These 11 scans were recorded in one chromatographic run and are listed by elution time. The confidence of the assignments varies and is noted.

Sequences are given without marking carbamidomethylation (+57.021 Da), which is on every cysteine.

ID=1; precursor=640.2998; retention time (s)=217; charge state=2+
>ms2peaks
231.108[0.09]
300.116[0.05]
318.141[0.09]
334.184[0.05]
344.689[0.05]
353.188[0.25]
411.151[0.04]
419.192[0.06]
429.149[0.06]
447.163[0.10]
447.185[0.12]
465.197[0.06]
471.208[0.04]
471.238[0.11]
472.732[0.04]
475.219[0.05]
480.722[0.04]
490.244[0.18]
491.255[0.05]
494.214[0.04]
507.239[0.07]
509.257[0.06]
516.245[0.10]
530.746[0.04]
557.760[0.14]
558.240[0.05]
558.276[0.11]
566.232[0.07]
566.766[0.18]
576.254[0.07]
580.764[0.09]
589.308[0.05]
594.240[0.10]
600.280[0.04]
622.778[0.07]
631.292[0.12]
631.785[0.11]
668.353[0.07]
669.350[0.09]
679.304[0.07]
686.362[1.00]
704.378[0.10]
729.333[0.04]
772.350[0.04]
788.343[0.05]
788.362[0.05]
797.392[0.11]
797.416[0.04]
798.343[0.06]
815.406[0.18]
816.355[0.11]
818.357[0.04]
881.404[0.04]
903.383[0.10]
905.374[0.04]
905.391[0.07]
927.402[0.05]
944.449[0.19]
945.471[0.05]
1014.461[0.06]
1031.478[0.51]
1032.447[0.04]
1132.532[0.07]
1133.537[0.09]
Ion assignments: 353.188 y3 | 490.244 y4 | 589.308 y5 | 686.362 y6 | 815.406 y7 | 944.449 y8 | 472.732 y8++ | 1031.478 y9 | 516.245 y9++ | 1132.532 y10 | 566.766 y10++ | 465.197 b4 | 594.240 b5 | 927.402 b8 | 668.353 y6-H2O | 669.350 y6-NH3 | 797.416 y7-H2O | 1014.461 y9-NH3 | 507.239 y9-H2O++ | 557.760 y10-H2O++ | 231.108 b2-H2O | 318.141 b3-H2O | 447.185 b4-H2O | 772.350 b7-H2O | 558.240 b10-H2O++ | 631.292 prec-H2O++ | 631.785 prec-NH3++ | 334.184 int(PVH) | 447.163 int(TSEE) | 471.238 int(PVHH) | 1133.537 y10 13C
Best hit: FTSEEPVHHS(-h2o)K - 0.85
Elemental formula: C57H82N16O18; Theoretical neutral mass: 1278.5993 Da; Precursor mass error: -11.1 ppm

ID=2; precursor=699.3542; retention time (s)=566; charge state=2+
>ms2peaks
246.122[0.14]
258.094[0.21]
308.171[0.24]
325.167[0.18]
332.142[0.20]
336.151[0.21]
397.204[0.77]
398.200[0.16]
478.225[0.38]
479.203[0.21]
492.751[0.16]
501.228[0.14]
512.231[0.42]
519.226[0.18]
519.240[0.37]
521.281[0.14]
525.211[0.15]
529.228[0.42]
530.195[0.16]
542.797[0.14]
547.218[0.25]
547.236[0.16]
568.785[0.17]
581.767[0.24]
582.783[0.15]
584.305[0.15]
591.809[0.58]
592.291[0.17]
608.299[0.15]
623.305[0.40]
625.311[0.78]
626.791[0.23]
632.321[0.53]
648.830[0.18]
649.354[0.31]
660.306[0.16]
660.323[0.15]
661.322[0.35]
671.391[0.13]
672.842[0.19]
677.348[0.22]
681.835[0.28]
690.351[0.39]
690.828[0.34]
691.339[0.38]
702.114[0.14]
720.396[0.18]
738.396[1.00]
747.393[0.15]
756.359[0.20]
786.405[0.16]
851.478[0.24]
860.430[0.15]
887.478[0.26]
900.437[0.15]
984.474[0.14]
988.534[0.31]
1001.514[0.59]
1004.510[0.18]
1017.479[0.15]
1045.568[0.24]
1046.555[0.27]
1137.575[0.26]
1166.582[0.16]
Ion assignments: 397.204 y3 | 512.231 y4 | 625.311 y5 | 738.396 y6 | 851.478 y7 | 988.534 y8 | 1045.568 y9 | 591.809 y10++ | 648.830 y11++ | 547.236 b5 | 660.323 b6 | 1001.514 b9 | 582.783 b10++ | 720.396 y6-H2O | 529.228 b5-H2O | 530.195 b5-NH3 | 756.359 b7-NH3 | 984.474 b9-NH3 | 492.751 b9-NH3++ | 519.240 a5 | 632.321 a6 | 690.351 prec-H2O++ | 308.171 int(GHI) | 332.142 int(HGH)
Best hit: TNHGHILLDYSK - 0.99
Elemental formula: C62H96N18O19; Theoretical neutral mass: 1396.7099 Da; Precursor mass error: -11.5 ppm

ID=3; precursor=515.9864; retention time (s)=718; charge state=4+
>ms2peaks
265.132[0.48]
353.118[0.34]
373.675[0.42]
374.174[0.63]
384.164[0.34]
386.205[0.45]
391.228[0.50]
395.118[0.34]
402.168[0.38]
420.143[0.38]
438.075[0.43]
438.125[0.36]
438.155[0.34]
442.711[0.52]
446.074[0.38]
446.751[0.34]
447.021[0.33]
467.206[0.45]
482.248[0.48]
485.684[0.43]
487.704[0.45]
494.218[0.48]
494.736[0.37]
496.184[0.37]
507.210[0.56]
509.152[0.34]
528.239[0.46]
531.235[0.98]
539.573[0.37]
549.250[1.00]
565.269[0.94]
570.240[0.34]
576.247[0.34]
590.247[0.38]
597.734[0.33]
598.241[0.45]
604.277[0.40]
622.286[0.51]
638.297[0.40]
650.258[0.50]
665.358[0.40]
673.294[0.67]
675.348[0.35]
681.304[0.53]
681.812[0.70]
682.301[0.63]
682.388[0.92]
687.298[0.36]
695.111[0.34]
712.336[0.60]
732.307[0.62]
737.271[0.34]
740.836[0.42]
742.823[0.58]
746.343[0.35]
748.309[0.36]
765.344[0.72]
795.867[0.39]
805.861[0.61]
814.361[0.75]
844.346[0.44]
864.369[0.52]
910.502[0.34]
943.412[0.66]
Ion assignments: -
Best hit: unknown

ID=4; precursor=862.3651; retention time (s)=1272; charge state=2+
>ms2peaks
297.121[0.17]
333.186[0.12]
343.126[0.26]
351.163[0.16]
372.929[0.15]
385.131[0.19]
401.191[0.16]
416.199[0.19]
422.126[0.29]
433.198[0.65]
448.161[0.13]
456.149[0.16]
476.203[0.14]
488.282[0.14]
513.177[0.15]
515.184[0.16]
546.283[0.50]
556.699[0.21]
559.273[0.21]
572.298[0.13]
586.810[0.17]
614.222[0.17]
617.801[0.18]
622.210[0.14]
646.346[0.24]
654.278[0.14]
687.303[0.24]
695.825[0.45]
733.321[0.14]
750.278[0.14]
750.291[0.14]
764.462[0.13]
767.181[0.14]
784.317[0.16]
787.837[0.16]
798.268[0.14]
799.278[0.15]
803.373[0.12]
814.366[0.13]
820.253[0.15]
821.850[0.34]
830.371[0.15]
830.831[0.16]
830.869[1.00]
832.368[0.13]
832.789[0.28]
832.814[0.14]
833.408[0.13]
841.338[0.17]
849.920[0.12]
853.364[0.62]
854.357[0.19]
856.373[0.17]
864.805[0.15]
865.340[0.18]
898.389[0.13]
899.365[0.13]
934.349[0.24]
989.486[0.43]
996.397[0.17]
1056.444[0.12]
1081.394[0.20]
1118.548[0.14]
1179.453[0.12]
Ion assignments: 433.198 y3 | 546.283 y4 | 989.486 y8 | 559.273 y9++ | 695.825 y12++ | 687.303 y12-NH3++ | 853.364 prec-H2O++
Best hit: SDMSAN(deam)QSQEVLEER - 0.15 / SDMSANQ(deam)SQEVLEER - 0.15

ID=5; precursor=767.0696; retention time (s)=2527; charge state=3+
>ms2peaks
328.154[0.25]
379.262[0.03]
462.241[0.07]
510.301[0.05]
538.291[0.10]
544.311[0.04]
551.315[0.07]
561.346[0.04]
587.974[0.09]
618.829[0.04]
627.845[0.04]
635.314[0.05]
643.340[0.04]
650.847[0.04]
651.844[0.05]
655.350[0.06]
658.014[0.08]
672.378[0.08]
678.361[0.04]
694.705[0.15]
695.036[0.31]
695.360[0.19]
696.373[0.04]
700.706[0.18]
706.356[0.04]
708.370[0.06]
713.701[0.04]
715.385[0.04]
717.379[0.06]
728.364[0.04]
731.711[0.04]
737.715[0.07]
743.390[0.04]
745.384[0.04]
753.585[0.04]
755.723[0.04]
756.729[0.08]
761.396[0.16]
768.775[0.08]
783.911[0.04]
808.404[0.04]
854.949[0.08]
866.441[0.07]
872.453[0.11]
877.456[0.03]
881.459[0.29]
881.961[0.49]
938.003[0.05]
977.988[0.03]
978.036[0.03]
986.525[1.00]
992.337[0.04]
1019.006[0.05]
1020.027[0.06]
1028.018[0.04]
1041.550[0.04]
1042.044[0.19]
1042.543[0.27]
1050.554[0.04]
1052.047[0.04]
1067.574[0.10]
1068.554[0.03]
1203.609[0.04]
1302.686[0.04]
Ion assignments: 551.315 y5 | 650.847 y12++ | 881.459 y16++ | 938.003 y17++ | 986.525 y18++ | 1050.554 y19++ | 700.706 y19+++ | 743.390 y20+++ | 328.154 b3 | 538.291 b5 | 717.379 b13++ | 706.356 y13-NH3++ | 872.453 y16-H2O++ | 1041.550 y19-H2O++ | 1042.044 y19-NH3++ | 708.370 b13-H2O++ | 866.441 b16-NH3++ | 1019.006 b19-NH3++ | 510.301 a5 | 761.396 prec-NH3+++ | 462.241 int(PVHQ) | 672.378 int(PLPVHQ) | 881.961 y16++ 13C | 1042.543 y19-NH3++ 13C
Best hit: AQQPLPVHQPHSLVSEGFTVK - 0.90
Elemental formula: C104H163N29O30; Theoretical neutral mass: 2298.2121 Da; Precursor mass error: -10.9 ppm

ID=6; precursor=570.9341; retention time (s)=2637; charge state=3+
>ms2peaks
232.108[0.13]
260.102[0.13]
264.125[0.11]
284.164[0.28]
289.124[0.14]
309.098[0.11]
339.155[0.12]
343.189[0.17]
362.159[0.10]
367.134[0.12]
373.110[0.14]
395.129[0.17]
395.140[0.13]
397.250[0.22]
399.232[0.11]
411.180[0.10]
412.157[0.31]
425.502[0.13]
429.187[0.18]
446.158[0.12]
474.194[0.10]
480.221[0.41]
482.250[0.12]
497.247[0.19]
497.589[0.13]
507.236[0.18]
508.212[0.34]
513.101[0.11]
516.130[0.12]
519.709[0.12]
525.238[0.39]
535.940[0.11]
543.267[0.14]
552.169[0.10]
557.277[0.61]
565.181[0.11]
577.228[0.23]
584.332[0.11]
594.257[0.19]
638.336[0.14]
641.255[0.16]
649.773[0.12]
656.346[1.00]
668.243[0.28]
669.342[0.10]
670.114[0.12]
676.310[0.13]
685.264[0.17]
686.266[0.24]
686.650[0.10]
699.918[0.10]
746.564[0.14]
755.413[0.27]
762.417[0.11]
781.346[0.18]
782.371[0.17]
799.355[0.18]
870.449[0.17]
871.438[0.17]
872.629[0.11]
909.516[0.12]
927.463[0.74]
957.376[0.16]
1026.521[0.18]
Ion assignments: 284.164 y2 | 397.250 y3 | 557.277 y4 | 656.346 y5 | 755.413 y6 | 870.449 y7 | 927.463 y8 | 1026.521 y9 | 412.157 b3 | 525.238 b4 | 685.264 b5 | 395.129 b3-NH3 | 507.236 b4-H2O | 508.212 b4-NH3 | 668.243 b5-NH3 | 497.247 a4 | 232.108 int(CV-CO) | 260.102 int(CV) | 474.194 int(DVVC)
Best hit: WQN(-nh3)LCVGDVVCLHK - 0.50 / WQ(-nh3)NLCVGDVVCLHK - 0.20

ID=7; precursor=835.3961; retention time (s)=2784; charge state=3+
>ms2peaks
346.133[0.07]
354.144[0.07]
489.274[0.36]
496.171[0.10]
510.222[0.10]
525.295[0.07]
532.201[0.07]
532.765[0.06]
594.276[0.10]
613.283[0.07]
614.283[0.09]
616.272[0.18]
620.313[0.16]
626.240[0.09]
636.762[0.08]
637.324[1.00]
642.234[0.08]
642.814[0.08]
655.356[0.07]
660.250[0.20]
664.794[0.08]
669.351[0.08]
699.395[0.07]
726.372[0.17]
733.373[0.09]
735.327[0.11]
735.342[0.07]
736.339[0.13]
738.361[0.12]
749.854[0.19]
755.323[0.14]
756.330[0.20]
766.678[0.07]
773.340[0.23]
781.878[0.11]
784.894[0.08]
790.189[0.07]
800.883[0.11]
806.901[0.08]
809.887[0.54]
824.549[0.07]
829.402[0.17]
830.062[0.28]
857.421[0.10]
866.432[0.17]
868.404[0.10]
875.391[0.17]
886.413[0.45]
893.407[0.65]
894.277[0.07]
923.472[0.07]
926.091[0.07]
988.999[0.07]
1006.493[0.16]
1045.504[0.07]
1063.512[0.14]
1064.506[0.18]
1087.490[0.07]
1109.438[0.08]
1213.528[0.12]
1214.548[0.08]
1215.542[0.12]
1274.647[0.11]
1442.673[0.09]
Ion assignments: 489.274 y5 | 620.313 y6 | 735.342 y7 | 893.407 y9 | 1006.493 y10 | 1063.512 y11 | 637.324 y13++ | 809.887 y18++ | 866.432 y19++ | 346.133 b5 | 532.201 b7 | 660.250 b9 | 773.340 b10 | 886.413 b11 | 1087.490 b14 | 875.391 y9-H2O | 1045.504 y11-H2O | 800.883 y18-H2O++ | 857.421 y19-H2O++ | 642.234 b9-H2O | 755.323 b10-H2O | 868.404 b11-H2O | 1213.528 b16-H2O | 829.402 prec-H2O+++
Best hit: GGSSGGEGALIGSGGSPLGLGTDMGGSIR - 0.90
Elemental formula: C101H170N32O40S; Theoretical neutral mass: 2503.1973 Da; Precursor mass error: -12.3 ppm

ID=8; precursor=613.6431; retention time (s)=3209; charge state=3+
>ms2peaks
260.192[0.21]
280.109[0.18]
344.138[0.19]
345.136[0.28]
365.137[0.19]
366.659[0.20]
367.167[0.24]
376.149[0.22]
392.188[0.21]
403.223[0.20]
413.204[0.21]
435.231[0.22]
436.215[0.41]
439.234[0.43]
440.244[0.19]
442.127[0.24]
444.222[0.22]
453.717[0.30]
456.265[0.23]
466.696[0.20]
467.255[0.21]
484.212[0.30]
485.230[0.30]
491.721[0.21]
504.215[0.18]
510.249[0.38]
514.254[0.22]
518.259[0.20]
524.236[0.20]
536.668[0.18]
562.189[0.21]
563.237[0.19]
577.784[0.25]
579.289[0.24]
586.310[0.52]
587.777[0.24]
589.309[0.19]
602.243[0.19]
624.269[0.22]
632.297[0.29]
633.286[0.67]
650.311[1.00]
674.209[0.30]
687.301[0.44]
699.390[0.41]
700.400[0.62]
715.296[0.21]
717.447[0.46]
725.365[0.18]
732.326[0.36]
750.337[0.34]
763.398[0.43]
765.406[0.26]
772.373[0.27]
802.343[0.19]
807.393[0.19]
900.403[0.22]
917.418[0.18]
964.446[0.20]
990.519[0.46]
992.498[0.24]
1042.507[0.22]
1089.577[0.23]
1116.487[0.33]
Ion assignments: 650.311 y5 | 763.398 y6 | 467.255 y8++ | 990.519 y9 | 750.337 b7 | 453.717 b9++ | 633.286 y5-NH3 | 732.326 b7-H2O | 586.310 b12-H2O++ | 376.149 int(EVM(ox)) | 392.188 int(K(carb)GY)
Best hit: AAEK(carb)GYSVGGLLQEVM(ox)K - 0.35

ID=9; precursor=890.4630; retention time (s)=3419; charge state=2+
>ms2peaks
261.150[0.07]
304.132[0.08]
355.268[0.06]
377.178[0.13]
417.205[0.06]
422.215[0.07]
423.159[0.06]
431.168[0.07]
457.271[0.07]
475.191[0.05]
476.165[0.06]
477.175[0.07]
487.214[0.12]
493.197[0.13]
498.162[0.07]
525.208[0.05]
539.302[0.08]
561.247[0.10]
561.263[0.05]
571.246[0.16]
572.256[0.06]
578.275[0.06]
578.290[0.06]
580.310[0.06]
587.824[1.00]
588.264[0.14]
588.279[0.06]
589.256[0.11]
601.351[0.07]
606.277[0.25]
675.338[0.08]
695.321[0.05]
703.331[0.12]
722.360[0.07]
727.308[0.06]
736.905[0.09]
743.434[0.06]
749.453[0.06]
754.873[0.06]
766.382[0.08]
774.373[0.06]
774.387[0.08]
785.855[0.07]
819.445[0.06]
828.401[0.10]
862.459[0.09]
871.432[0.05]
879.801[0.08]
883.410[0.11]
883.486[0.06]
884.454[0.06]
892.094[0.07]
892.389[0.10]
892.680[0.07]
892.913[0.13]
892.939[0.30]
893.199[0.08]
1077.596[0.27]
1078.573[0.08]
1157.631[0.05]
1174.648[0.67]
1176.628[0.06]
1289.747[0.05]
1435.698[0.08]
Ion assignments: 601.351 y5 | 1077.596 y9 | 539.302 y9++ | 1174.648 y10 | 587.824 y10++ | 736.905 y13++ | 493.197 b5 | 606.277 b6 | 703.331 b7 | 1157.631 y10-NH3 | 475.191 b5-H2O | 476.165 b5-NH3 | 588.279 b6-H2O | 589.256 b6-NH3 | 578.290 a6 | 675.338 a7
Best hit: GSYNALPPLHEALLER - 0.85
Elemental formula: C80H126N22O24; Theoretical neutral mass: 1778.9315 Da; Precursor mass error: -11.3 ppm

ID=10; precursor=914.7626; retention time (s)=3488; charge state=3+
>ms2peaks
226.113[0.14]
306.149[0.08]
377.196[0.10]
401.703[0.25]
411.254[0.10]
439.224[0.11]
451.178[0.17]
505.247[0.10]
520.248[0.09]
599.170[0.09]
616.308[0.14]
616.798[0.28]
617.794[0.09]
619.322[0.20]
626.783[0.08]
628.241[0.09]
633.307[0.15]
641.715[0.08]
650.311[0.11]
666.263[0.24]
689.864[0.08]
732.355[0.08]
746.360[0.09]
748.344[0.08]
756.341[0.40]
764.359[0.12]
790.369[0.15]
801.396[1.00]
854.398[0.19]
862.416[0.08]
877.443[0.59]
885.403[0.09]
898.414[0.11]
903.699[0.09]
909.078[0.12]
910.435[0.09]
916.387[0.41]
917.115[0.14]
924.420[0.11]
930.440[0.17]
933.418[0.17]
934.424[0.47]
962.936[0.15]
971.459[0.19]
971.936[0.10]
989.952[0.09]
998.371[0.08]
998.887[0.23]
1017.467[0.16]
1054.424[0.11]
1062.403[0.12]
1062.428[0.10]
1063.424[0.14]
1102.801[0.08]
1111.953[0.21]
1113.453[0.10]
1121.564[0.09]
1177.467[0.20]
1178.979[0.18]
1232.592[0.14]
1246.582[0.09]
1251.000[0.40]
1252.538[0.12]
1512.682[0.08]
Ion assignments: 377.196 y3 | 505.247 y4 | 633.307 y5 | 801.396 y7 | 930.440 y8 | 1017.467 y9 | 756.341 y13++ | 933.418 y16++ | 989.952 y17++ | 650.311 b6 | 764.359 b7 | 877.443 b8 | 439.224 b8++ | 616.308 b11++ | 746.360 b13++ | 971.459 b17++ | 924.420 y16-H2O++ | 854.398 b15-H2O++ | 898.414 b16-NH3++ | 962.936 b17-NH3++ | 909.078 prec-NH3+++ | 451.178 int(SFSE)
Best hit: NHN(deam)GLLNLPQEPYSFSEPAQQAMR - 0.60 / N(deam)HNGLLNLPQEPYSFSEPAQQAMR - 0.30

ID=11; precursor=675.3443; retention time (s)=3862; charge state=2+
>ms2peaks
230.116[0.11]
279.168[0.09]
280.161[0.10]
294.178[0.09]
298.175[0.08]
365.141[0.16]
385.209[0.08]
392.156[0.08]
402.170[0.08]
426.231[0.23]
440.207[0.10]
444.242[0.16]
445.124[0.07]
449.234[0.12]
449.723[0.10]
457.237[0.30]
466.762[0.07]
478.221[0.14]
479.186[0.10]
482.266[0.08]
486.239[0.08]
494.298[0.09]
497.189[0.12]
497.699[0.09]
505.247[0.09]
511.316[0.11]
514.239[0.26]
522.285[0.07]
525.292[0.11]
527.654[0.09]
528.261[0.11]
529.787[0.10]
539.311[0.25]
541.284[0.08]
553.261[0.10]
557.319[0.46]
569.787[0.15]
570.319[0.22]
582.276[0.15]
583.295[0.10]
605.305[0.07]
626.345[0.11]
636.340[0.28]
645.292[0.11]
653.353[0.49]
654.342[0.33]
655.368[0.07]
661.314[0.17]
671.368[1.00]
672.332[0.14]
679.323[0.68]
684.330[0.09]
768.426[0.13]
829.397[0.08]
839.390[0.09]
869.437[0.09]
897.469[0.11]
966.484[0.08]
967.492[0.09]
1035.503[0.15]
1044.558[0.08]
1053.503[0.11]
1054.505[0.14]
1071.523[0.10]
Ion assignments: 279.168 y2 | 582.276 y5 | 679.323 y6 | 444.242 b4 | 557.319 b5 | 671.368 b6 | 768.426 b7 | 897.469 b8 | 1071.523 b10 | 661.314 y6-H2O | 298.175 b3-H2O | 426.231 b4-H2O | 539.311 b5-H2O | 653.353 b6-H2O | 654.342 b6-NH3 | 966.484 b9-H2O | 1053.503 b10-H2O | 1054.505 b10-NH3 | 457.237 int(TQLN) | 967.492 b9-H2O 13C
Best hit: TLTQLNPESSLF - 0.99
Elemental formula: C60H96N14O21; Theoretical neutral mass: 1348.6874 Da; Precursor mass error: -9.9 ppm

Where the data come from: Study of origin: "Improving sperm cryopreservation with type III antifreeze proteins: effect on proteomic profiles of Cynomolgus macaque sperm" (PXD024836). Sample details: organism: Macaca fascicularis; material: sperm. Digestion protease: trypsin. Acquisition was done on timsTOF Pro.